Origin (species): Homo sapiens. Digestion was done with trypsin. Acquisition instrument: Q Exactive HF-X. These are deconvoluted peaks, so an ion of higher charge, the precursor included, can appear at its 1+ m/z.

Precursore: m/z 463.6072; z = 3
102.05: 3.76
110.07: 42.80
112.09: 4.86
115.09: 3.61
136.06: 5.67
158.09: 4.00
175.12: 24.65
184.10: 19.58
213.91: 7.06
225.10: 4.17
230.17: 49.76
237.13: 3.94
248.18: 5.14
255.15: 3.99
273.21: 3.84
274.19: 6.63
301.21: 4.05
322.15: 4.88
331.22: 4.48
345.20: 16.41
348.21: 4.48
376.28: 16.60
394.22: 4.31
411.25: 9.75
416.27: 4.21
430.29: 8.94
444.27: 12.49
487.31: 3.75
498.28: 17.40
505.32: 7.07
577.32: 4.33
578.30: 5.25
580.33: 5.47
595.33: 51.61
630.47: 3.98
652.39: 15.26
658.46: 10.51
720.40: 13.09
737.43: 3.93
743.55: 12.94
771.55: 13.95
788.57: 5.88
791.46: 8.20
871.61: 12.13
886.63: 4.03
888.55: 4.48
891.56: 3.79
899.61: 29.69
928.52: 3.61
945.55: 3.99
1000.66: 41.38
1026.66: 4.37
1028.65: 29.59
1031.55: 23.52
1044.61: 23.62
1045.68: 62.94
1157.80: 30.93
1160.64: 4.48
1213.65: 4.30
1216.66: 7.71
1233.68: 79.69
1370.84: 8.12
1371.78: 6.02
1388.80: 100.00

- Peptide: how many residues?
  Length: 7 residues.

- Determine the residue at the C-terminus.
  K = lysine.

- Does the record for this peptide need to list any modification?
  Affirmative: a TMT 6/10/11-plex tag on the N-terminus and a TMT 6/10/11-plex tag on K7.

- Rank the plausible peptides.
  (tmt)-DVHRFEK(tmt)
Assignment confidence: 0.98

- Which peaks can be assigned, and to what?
  y1: 376.28
y2: 505.32
y3: 652.39
y5: 945.55
y6: 1044.61
b1: 345.20
b2: 444.27
b4: 737.43
y2-18: 487.31
y4-17: 791.46
y5-17: 928.52
b4-17: 720.40
a2: 416.27
precursor: 1388.80
imm. E: 102.05
imm. H: 110.07
imm. R-17: 112.09
whole tag: 230.17

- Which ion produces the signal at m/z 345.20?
  m/z 345.20 is identified as b1, representing the first residue (D), charge 1+.